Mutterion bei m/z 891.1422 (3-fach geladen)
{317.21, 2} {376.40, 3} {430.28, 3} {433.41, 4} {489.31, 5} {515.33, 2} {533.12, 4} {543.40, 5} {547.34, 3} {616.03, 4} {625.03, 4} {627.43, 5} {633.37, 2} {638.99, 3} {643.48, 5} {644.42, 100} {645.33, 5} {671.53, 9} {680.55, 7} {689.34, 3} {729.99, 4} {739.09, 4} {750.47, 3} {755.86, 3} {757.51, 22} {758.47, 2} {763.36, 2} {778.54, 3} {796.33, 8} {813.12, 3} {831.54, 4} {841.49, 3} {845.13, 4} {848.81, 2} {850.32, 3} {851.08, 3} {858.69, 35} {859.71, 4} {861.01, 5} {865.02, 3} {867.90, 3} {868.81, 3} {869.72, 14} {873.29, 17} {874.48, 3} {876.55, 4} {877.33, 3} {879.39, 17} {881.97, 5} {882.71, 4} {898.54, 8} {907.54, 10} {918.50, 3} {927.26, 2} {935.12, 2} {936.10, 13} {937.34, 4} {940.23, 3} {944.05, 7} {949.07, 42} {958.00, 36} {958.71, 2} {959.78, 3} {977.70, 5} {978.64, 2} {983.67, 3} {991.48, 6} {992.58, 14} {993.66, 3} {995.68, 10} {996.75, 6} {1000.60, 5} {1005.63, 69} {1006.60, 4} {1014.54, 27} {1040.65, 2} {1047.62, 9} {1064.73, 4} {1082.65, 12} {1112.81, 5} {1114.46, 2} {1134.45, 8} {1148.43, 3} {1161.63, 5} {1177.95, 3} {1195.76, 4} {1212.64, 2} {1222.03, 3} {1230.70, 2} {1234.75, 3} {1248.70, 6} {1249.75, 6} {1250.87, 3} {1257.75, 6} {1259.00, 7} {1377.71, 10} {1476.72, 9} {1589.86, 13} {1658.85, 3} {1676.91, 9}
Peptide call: [TMT6plex]-SILQC[Carbamidomethyl]SENSEVISHTIPNGK[TMT6plex]
How sure: very strong
Mods: a TMT 6/10/11-plex tag on the N-terminus, carbamidomethylation on C5 and a TMT 6/10/11-plex tag on K20
Monoisotopic mass: 2670.4053 Da
Mass error: -0.2 ppm
Share of listed intensity explained: 62%
Neutral mass: 2670.405 Da
Explained peaks:
317.21  b1
376.40  y1
433.41  y2
543.40  b3
547.34  y3
627.43  y4-NH3
644.42  y4
645.33  y4 13C
671.53  b4
689.34  b10^2
757.51  y5
758.47  y5 13C
813.12  y13^2
831.54  b5
858.69  y6
859.71  y6 13C
907.54  b14^2
918.50  b6
949.07  b15-H2O^2
958.00  b15^2
977.70  y7-H2O
995.68  y7
996.75  y7 13C
1005.63  b16-H2O^2
1014.54  b16^2
1047.62  b7
1082.65  y8
1161.63  b8
1195.76  y9
1230.70  b9-H2O
1248.70  b9
1377.71  b10
1476.72  b11
1589.86  b12
1658.85  b13-H2O
1676.91  b13

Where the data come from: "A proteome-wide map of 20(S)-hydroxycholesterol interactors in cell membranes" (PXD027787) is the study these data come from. Source species: Mus musculus. Proteins were proteolysed with trypsin. Acquired with CID fragmentation. Expect fragment mass errors of up to 0.5 m/z.